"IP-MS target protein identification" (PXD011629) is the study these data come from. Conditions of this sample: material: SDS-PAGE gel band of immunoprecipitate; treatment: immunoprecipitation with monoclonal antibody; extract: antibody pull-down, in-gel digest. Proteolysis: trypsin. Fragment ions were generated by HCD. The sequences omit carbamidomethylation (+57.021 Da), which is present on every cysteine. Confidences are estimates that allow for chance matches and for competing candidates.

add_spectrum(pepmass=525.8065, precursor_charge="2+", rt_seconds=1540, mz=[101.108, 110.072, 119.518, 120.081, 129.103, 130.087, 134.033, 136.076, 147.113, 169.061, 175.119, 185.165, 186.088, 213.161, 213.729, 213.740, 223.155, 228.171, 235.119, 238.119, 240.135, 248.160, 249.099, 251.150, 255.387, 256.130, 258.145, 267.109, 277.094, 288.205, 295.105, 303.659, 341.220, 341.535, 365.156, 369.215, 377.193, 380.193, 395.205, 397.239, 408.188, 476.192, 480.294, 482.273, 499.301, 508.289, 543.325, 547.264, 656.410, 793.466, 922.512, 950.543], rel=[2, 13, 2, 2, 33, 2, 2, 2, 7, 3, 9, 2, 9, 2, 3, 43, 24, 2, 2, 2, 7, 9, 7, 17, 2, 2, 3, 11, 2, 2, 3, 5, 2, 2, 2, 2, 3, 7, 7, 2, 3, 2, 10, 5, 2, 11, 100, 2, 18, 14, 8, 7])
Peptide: KEHIPGTLR
Confidence: very high, 99%
Modifications: none; Mass error: +0.3 ppm; Backbone bonds with an ion: 6 of 8; Source protein: Pyruvate dehydrogenase protein X component, mitochondrial (PDHX, O00330); Protein positions: 173-181; Observed mass: 1049.598 Da
Identified fragments: 101.108 -> a1, 110.072 -> H immonium, 175.119 -> y1, 223.155 -> int HI-CO, 238.119 -> int PGT-H2O, 240.135 -> b2-H2O, 249.099 -> int EH-H2O, 251.150 -> int HI, 256.130 -> int PGT, 258.145 -> b2, 267.109 -> int EH, 288.205 -> y2, 369.215 -> int IPGT, 377.193 -> b3-H2O, 380.193 -> int EHI, 395.205 -> b3, 397.239 -> y7 2+, 480.294 -> a4, 508.289 -> b4, 543.325 -> y5, 656.410 -> y6, 793.466 -> y7, 922.512 -> y8